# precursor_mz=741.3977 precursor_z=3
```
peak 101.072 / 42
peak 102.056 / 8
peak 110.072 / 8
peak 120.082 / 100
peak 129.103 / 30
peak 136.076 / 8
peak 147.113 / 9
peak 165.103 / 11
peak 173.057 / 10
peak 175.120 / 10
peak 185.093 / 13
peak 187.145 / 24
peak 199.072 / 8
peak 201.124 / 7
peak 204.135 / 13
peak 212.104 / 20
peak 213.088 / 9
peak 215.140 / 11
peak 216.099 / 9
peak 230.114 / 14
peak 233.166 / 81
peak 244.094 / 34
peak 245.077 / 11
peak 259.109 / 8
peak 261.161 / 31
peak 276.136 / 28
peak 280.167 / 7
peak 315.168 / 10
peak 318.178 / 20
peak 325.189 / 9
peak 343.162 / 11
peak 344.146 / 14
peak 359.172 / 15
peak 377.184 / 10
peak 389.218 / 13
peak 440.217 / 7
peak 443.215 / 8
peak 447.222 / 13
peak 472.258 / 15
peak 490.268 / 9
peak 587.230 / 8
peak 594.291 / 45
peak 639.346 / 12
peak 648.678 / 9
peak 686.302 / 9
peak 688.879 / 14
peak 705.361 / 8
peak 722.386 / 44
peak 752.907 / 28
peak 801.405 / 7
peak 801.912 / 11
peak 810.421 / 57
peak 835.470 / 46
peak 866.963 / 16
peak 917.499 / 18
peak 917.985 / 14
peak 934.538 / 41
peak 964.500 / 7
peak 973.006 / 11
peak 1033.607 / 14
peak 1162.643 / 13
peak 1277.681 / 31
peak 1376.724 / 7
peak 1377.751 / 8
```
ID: IFQTLN(deam)GAVDEVVLKFENGK
Certainty: firm, 99%
Precursor error: +3.7 ppm
Share of listed intensity explained: 83%
Bond coverage: 17 of 19
Protein's organism: Homo sapiens
Neutral mass: 2221.171 Da
Assigned peaks:
y1	147.113
y2	204.135
y3	318.178
y4	447.222
y5	594.291
y6	722.386
y7	835.470
y8	934.538
y9	1033.607
y10	1162.643
y11	1277.681
y11^2	639.346
y12^2	688.879
y14^2	752.907
y15^2	810.421
y16^2	866.963
b2	261.161
b3	389.218
b4	490.268
y1-H2O	129.103
y6-NH3	705.361
y15-NH3^2	801.912
y18-NH3^2	973.006
b4-H2O	472.258
a2	233.166
internal-N(deam)G	173.057
internal-TL-CO	187.145
internal-QT-H2O	212.104
internal-TL	215.140
internal-EN-CO	216.099
internal-QT	230.114
internal-EN	244.094
internal-DE	245.077
internal-FQ	276.136
internal-N(deam)GAV	343.162
internal-VDE	344.146
internal-FQT-H2O	359.172
internal-FQT	377.184
internal-VDEV	443.215
imm. Q	101.072
imm. E	102.056
imm. F	120.082

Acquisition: The biological source of the sample is Homo sapiens. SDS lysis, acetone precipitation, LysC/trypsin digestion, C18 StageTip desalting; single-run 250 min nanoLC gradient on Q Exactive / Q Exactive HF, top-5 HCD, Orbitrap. Sample details: material: cell line; strain: IOSE397. Proteolytic enzyme: trypsin. Ions fragmented via HCD.